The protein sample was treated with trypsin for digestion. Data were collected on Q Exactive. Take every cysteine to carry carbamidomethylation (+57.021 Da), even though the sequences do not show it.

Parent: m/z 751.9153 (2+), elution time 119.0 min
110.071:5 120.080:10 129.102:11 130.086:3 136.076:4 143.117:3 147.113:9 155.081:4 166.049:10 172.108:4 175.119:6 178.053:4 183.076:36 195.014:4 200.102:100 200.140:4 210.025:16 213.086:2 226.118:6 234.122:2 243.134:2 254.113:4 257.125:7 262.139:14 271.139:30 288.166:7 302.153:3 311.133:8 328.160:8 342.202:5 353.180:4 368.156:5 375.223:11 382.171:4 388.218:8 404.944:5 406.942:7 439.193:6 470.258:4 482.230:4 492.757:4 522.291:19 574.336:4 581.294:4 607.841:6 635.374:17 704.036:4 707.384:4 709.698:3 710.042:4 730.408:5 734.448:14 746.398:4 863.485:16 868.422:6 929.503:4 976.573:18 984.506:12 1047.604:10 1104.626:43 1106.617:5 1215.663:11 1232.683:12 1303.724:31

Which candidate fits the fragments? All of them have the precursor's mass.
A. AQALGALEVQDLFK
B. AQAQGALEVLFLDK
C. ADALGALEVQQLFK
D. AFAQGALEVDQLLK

Final answer: B, AQAQGALEVLFLDK.

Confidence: almost certain, 99%
What each peak is: y1 (147.113), y2 (262.139), y3 (375.223), y4 (522.291), y5 (635.374), y6 (734.448), y7 (863.485), y8 (976.573), y9 (1047.604), y10 (1104.626), y11 (1232.683), y12 (1303.724), b2 (200.102), b3 (271.139), y1-H2O (129.102), y1-NH3 (130.086), y11-NH3 (1215.663), y11-H2O++ (607.841), y13-H2O++ (707.384), b2-NH3 (183.076), b3-NH3 (254.113), b4-NH3 (382.171), b5-NH3 (439.193), a2 (172.108), internal LE (243.134), internal AQG (257.125), internal QAQ (328.160), internal LEV (342.202), immonium F (120.080)